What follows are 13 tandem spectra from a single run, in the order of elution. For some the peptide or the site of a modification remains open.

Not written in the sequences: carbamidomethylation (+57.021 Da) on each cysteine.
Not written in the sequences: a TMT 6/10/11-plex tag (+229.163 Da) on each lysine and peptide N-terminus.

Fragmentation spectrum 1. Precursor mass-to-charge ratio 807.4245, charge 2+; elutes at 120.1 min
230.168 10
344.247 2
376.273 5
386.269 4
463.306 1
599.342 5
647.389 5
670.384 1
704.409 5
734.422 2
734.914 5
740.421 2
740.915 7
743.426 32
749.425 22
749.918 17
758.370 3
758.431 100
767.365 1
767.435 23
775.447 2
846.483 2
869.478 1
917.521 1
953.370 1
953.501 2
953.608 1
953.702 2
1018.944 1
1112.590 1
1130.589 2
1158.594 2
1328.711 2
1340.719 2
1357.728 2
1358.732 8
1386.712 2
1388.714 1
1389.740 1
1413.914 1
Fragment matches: cleaved tag 230.168 | y1 376.273 | b1 386.269 | y2 463.306 | b4-H3PO4 599.342 | y4 647.389 | b5-H3PO4 670.384 | y5 704.409 | parent-H3PO4++ 758.431 | y6 775.447 | y7 846.483 | b8-H3PO4 869.478 | y8 917.521 | y11-H3PO4 1130.589
Top candidate: RGSS[+79.9663]AAAGPSSK
P(correct): 65%
Also possible: RGS[+79.9663]SAAAGPSSK (35%)

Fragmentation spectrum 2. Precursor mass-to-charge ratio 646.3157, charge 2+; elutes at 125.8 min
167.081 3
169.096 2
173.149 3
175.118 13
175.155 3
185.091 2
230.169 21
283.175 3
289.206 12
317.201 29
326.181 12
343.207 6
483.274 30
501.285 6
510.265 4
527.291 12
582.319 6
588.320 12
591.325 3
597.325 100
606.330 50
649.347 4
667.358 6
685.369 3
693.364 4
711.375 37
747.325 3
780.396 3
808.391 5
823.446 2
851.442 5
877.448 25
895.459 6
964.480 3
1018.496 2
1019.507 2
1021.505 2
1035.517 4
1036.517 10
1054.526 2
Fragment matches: int. PS-H2O 167.081 | int. PA 169.096 | y1 175.118 | int. PS 185.091 | cleaved tag 230.169 | a1 289.206 | b1 317.201 | y3-NH3 326.181 | y3 343.207 | b3-H3PO4 483.274 | y5-NH3 510.265 | y5 527.291 | parent-H3PO4++ 597.325 | b5-H3PO4 667.358 | y7-H2O 693.364 | y7 711.375 | b5-H2O 747.325 | y8-H3PO4 780.396 | b7-H3PO4 851.442 | y9-H3PO4 877.448
Top candidate: SPS[+79.9663]PSPSPAR
P(correct): 90%
Also possible: SPSPS[+79.9663]PSPAR (5%)
Modified residues: phosphorylation on S3
Bond coverage: 5 of 9

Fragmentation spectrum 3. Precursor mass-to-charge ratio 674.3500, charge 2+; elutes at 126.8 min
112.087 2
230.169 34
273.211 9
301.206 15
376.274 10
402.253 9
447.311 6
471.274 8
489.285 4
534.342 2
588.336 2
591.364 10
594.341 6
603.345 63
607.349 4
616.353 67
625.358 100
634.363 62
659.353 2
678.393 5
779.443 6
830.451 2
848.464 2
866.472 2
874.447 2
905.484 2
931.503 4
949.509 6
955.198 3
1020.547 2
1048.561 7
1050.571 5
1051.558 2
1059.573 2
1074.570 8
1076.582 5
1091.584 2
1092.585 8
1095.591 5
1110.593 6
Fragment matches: cleaved tag 230.169 | a1 273.211 | b1 301.206 | y1 376.274 | b2 402.253 | y2 447.311 | b3-H3PO4 471.274 | y3 534.342 | y4 591.364 | parent-H3PO4++ 625.358 | b5-H3PO4 659.353 | y5 678.393 | y6 779.443 | y7-H3PO4 848.464 | b8-H3PO4 874.447 | y8-H3PO4 949.509
Top candidate: ATS[+79.9663]TSGSAK
P(correct): 70%
Also possible: ATST[+79.9663]SGSAK (25%)

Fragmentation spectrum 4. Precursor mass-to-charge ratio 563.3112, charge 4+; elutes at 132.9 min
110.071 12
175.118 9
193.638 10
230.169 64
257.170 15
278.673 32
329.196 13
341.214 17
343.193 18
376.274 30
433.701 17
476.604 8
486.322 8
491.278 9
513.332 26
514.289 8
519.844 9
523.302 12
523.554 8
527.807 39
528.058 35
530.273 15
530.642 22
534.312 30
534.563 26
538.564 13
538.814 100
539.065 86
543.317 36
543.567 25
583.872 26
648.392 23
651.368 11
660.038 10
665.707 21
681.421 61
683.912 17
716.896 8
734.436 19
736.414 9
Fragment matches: immonium H 110.071 | b1++ 193.638 | cleaved tag 230.169 | y2++ 257.170 | b3-H3PO4++ 278.673 | y4++ 341.214 | b4-H3PO4++ 343.193 | y1 376.274 | b5-H2O++ 433.701 | int. GAK 486.322 | y2 513.332 | y5++ 519.844 | parent-H3PO4++++ 538.814 | parent-H3PO4++++ iso1 539.065 | y7++ 583.872 | y8++ 648.392 | y4 681.421 | y9++ 683.912 | y10++ 734.436 | b10-H3PO4++ 736.414
Top candidate: RTS[+79.9663]ETAEGAKPAHK
P(correct): 70%
Also possible: RT[+79.9663]SETAEGAKPAHK (25%)

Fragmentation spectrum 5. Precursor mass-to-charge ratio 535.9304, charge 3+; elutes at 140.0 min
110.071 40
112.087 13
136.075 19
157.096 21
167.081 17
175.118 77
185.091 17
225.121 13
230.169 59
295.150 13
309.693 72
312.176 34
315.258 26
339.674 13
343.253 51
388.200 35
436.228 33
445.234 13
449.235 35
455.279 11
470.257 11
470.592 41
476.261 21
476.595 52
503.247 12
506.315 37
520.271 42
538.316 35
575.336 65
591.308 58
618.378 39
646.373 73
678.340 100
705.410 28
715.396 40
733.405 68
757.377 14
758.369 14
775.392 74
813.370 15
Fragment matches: immonium H 110.071 | immonium R-NH3 112.087 | immonium Y 136.075 | int. SP-CO 157.096 | int. SP-H2O 167.081 | y1 175.118 | int. SP 185.091 | y3++ 225.121 | cleaved tag 230.169 | y2-NH3 295.150 | y2 312.176 | a1 315.258 | y6++ 339.674 | b1 343.253 | y7++ 388.200 | y3 449.235 | y4-NH3 503.247 | b2 506.315 | y4 520.271 | b3-H3PO4 575.336 | y5 591.308 | b4-H3PO4 646.373 | y6 678.340 | b5-H3PO4 733.405 | y7-H2O 757.377 | y7-NH3 758.369 | y7 775.392 | b5-H2O 813.370
Top candidate: IYS[+79.9663]ASPSAAHHR
P(correct): 90%
Also possible: IYSAS[+79.9663]PSAAHHR (5%)
Modified residues: phosphorylation on S3
Bond coverage: 9 of 11

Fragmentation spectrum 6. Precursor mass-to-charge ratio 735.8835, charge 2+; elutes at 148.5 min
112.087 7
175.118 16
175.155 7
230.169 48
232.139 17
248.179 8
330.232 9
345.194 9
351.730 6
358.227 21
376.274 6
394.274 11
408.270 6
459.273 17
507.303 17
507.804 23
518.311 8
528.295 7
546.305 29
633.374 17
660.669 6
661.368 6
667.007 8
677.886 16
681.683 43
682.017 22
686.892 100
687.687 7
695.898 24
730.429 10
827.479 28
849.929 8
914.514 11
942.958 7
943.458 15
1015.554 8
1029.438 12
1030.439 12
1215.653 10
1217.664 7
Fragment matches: cleaved tag 230.169 | a1 330.232 | b1 358.227 | y1 376.274 | b2 459.273 | a3 518.311 | b3-H2O 528.295 | b3 546.305 | y4-H3PO4 633.374 | parent-H3PO4++ 686.892 | y5-H3PO4 730.429 | y6-H3PO4 827.479 | y7-H3PO4 914.514 | y8-H3PO4 1015.554
Top candidate: QTSPPS[+79.9663]TSK
P(correct): 35%
Also possible: QTSPPSTS[+79.9663]K (35%); QTSPPST[+79.9663]SK (25%)

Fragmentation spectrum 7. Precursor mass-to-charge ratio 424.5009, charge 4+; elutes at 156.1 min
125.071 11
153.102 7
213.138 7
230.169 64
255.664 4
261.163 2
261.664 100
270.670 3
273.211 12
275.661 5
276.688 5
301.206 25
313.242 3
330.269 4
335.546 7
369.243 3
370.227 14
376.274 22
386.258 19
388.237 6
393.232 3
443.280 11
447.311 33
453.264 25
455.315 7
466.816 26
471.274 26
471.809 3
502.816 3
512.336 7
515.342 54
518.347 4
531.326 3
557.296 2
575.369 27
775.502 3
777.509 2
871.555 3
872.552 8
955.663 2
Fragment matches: cleaved tag 230.169 | a1 273.211 | b1 301.206 | b2-H2O 370.227 | y1 376.274 | b2 388.237 | y2 447.311 | int. PK 455.315 | y5++ 466.816 | b3-H3PO4 471.274 | int. PKG 512.336 | y6++ 515.342 | y3 518.347 | y4 575.369
Top candidate: AST[+79.9663]PPKGAAK
P(correct): 95%
Also possible: nothing close
Modified residues: phosphorylation on T3
Bond coverage: 8 of 9

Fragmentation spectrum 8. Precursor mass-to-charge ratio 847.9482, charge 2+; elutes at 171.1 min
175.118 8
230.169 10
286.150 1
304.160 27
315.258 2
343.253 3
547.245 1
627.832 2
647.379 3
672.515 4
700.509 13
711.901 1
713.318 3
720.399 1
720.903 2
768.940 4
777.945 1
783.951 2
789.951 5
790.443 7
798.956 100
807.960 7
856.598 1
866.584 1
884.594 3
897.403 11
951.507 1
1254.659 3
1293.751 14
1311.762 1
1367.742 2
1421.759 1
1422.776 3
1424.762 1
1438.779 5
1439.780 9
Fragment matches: y1 175.118 | cleaved tag 230.169 | y2-H2O 286.150 | y2 304.160 | a1 315.258 | b1 343.253 | y4 547.245 | y9-H3PO4++ 627.832 | b8-H3PO4++ 647.379 | a2 672.515 | b2 700.509 | b9-H3PO4++ 711.901 | y6-H3PO4 713.318 | parent-H3PO4++ 798.956 | a4 856.598 | b4-H2O 866.584 | b4 884.594 | y8-H3PO4 897.403 | y9-H3PO4 1254.659 | b8-H3PO4 1293.751
Top candidate: LKPSPS[+79.9663]QDER
P(correct): 95%
Also possible: LKPS[+79.9663]PSQDER (5%)
Modified residues: phosphorylation on S6
Bond coverage: 6 of 9

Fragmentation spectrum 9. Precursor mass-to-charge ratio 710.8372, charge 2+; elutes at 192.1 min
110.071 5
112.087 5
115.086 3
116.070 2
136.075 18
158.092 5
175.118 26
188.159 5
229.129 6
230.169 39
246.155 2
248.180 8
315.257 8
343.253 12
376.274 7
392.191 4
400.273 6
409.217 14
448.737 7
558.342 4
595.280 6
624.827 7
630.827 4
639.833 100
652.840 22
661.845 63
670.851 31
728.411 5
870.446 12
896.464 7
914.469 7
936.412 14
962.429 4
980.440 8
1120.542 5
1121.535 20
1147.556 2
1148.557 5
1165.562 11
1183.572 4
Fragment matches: immonium R-NH3 112.087 | immonium Y 136.075 | y1-NH3 158.092 | y1 175.118 | y2-NH3 229.129 | cleaved tag 230.169 | y2 246.155 | a1 315.257 | b1 343.253 | y3-NH3 392.191 | b2 400.273 | y3 409.217 | b4 558.342 | y5 595.280 | parent-H3PO4++ 661.845 | b6-H3PO4 728.411 | b8-H3PO4 914.469 | y10-H3PO4 980.440
Top candidate: LGGTTS[+79.9663]GEYAR
P(correct): 65%
Also possible: LGGTT[+79.9663]SGEYAR (35%)

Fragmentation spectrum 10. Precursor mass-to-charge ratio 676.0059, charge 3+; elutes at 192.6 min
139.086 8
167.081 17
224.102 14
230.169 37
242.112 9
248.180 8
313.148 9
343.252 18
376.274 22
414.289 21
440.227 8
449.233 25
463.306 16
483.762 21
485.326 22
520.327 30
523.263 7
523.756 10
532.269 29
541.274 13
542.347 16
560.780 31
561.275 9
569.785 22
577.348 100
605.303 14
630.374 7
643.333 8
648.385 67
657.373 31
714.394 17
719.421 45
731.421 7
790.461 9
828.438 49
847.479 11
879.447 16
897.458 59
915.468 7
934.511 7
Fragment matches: int. PSG-H2O 224.102 | cleaved tag 230.169 | int. PSG 242.112 | int. PSGA 313.148 | b1 343.252 | y1 376.274 | b2 414.289 | y2 463.306 | b3 485.326 | y3 520.327 | b4 542.347 | y4 577.348 | y5-H2O 630.374 | y5 648.385 | b5 657.373 | b6 714.394 | y6 719.421 | y7 790.461 | b7 828.438 | y8 847.479 | b8-H3PO4 897.458 | y9 934.511
Top candidate: IAAGDGNS[+79.9663]PSGAAAGGSK
P(correct): 95%
Also possible: IAAGDGNSPS[+79.9663]GAAAGGSK (5%)
Modified residues: phosphorylation on S8
Bond coverage: 16 of 17

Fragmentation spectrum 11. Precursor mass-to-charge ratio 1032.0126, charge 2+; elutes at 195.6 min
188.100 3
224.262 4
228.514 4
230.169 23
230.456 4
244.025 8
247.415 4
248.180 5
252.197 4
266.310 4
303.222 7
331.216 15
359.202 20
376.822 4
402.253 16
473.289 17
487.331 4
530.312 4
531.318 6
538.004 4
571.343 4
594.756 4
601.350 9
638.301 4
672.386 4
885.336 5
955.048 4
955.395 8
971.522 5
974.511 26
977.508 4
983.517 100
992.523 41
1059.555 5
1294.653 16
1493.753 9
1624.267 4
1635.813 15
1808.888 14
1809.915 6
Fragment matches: cleaved tag 230.169 | a1 303.222 | b1 331.216 | y3 359.202 | b2 402.253 | b3 473.289 | b4 530.312 | b5 601.350 | b6 672.386 | y11-H3PO4 977.508 | b11 1059.555
Top candidate: TAAGAAGSTAAIGGGPPS[+79.9663]PSR
P(correct): 90%
Also possible: nothing close
Modified residues: phosphorylation on S18
Bond coverage: 8 of 20

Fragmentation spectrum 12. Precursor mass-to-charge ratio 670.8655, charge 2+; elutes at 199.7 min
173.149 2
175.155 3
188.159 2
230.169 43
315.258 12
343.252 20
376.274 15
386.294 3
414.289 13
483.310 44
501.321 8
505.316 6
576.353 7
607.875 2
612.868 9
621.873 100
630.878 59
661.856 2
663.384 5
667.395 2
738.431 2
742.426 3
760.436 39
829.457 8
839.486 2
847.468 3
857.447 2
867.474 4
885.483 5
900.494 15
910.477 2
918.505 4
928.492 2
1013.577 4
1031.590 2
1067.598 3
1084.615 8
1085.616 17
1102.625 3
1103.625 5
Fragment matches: cleaved tag 230.169 | a1 315.258 | b1 343.252 | y1 376.274 | a2 386.294 | b2 414.289 | b3-H3PO4 483.310 | y2 505.316 | y3 576.353 | parent-H3PO4++ 621.873 | parent-H2O++ 661.856 | y4 663.384 | b5-H3PO4 667.395 | b6-H3PO4 738.431 | y5-H2O 742.426 | y5 760.436 | y6-H3PO4 829.457 | b7-H3PO4 867.474 | y7-H3PO4 900.494
Top candidate: LAS[+79.9663]PSAEK
P(correct): 99%
Also possible: nothing close
Modified residues: phosphorylation on S3
Bond coverage: 7 of 7

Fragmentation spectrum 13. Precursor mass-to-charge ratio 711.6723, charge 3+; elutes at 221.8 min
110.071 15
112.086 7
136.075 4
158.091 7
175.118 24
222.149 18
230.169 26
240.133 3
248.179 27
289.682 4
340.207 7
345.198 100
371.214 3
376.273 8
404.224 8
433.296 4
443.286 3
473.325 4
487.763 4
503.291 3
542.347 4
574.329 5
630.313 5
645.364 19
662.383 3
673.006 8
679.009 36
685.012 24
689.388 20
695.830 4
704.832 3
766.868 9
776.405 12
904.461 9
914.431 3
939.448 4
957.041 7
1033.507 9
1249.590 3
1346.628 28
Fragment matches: immonium R-NH3 112.086 | immonium Y 136.075 | y1-NH3 158.091 | y1 175.118 | b2++ 222.149 | cleaved tag 230.169 | b4-H3PO4++ 345.198 | y4 404.224 | b2 443.286 | y5 503.291 | y6 574.329 | b9-H3PO4++ 630.313 | y7 645.364 | parent-H3PO4+++ 679.009 | b4-H3PO4 689.388 | b10-H3PO4++ 695.830 | b12-H3PO4++ 766.868 | y8 776.405 | y9 904.461 | y10 1033.507 | y13 1346.628
Top candidate: GRYT[+79.9663]PSEEQMAAVSAAR
P(correct): 99%
Also possible: nothing close
Modified residues: phosphorylation on T4
Bond coverage: 10 of 16

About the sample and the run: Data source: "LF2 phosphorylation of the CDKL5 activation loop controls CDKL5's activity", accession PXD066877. The sample originates from Chlamydomonas reinhardtii. Experimental condition: method: TMT 6-plex, Q Exactive Plus. Protease: trypsin. Tandem mass spectra were obtained by HCD.